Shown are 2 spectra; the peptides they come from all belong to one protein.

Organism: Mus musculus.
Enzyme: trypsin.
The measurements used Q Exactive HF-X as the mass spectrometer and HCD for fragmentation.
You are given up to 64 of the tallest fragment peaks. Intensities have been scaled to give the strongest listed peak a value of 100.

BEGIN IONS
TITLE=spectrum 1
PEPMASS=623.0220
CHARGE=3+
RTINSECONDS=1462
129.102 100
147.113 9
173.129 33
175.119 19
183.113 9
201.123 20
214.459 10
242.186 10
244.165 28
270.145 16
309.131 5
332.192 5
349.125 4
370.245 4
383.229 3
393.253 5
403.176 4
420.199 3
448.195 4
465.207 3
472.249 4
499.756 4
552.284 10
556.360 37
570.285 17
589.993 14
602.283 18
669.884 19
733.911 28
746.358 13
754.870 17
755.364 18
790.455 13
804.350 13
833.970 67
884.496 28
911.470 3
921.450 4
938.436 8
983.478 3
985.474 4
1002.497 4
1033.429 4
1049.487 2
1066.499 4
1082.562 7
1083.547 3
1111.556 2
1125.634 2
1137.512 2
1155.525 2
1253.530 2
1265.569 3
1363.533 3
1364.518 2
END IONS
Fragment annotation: {"833.970": "y15^2", "556.360": "y5", "173.129": "a2", "884.496": "y16^2", "733.911": "y13^2", "201.123": "b2", "175.119": "y1", "669.884": "y12^2", "570.285": "internal PQDTK", "270.145": "b3-H2O", "790.455": "y14^2", "183.113": "b2-H2O", "1082.562": "b10", "393.253": "y7^2", "383.229": "b4-H2O", "1125.634": "y10"}
Suggested sequence: VTSLQGRPQDTKPGVKR
Match confidence: very strong

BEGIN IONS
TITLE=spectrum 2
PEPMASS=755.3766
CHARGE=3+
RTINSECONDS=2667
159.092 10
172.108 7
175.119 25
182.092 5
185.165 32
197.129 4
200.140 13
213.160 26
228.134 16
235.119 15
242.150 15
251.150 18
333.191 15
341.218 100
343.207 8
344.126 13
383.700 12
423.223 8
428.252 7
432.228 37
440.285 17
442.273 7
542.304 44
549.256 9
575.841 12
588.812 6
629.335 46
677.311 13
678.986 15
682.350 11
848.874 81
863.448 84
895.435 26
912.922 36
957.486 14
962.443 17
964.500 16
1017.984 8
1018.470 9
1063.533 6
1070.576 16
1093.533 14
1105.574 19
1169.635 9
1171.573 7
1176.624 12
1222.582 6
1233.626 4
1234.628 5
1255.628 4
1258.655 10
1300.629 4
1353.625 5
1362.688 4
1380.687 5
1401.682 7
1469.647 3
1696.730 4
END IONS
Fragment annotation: {"341.218": "b3", "863.448": "y8", "848.874": "y15^2", "629.335": "y6", "542.304": "y5", "432.228": "y8^2", "912.922": "y16^2", "185.165": "a2", "213.160": "b2", "175.119": "y1", "440.285": "b4", "964.500": "y9", "228.134": "internal QV", "242.150": "internal LQ", "235.119": "internal PH", "1093.533": "y10", "200.140": "internal QV-CO", "677.311": "y12^2", "344.126": "internal PMD", "383.700": "y7^2", "423.223": "y8-H2O^2", "1017.984": "y18-NH3^2", "1171.573": "b10", "1401.682": "b12", "1222.582": "y11", "1353.625": "y12", "1300.629": "b11", "1696.730": "y15"}
Suggested sequence: VLQVKPMDMEETPHSPQAAR
Match confidence: very strong

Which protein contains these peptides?
RNA-binding protein 33 (Rbm33, Q9CXK9).

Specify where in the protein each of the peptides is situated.
VLQVKPMDMEETPHSPQAAR (988-1007), VTSLQGRPQDTKPGVKR (1008-1024).

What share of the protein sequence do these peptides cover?
A total of 37 of 1231 residues (3%).